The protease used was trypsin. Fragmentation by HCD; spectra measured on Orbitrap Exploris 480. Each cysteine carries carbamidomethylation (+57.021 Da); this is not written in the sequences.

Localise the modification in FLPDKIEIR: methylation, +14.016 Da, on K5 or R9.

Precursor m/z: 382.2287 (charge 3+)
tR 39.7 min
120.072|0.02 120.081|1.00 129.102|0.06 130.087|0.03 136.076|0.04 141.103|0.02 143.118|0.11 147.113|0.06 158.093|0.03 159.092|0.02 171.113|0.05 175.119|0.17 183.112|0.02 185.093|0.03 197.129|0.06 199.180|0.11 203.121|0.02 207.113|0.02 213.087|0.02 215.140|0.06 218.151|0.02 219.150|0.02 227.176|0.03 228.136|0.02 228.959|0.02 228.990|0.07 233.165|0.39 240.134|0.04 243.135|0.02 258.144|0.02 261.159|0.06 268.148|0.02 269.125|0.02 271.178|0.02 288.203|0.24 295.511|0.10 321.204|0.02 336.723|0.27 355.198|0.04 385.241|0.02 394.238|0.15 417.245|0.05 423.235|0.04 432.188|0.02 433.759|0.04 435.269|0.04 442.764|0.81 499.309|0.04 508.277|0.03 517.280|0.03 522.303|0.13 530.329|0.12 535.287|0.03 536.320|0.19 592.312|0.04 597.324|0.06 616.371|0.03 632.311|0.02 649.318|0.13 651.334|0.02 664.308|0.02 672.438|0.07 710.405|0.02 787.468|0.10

y1 at 175.119, y2 at 288.203 and y4 at 530.329 will fit K5 but will not fit R9. The modification is on K5: FLPDK(+14.02)IEIR.

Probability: 90%
Fragment ions: 175.119 (y1 +R); 288.203 (y2 +I); 417.245 (y3 +E); 530.329 (y4 +I); 672.438 (y5 +K(+14.02)); 336.723 (y5^2); 787.468 (y6 +D); 394.238 (y6^2); 442.764 (y7^2 +P); 295.511 (y7^3); 499.309 (y8^2 +L); 261.159 (b2 +FL); 158.093 (y1-NH3); 271.178 (y2-NH3); 433.759 (y7-H2O^2); 233.165 (a2); 185.093 (internal-PD-CO); 213.087 (internal-PD); 215.140 (internal-IE-CO); 243.135 (internal-IE); 258.144 (internal-DK(+14.02)); 355.198 (internal-PDK(+14.02)); 597.324 (internal-PDK(+14.02)IE); 710.405 (internal-PDK(+14.02)IEI); 120.081 (Imm-F)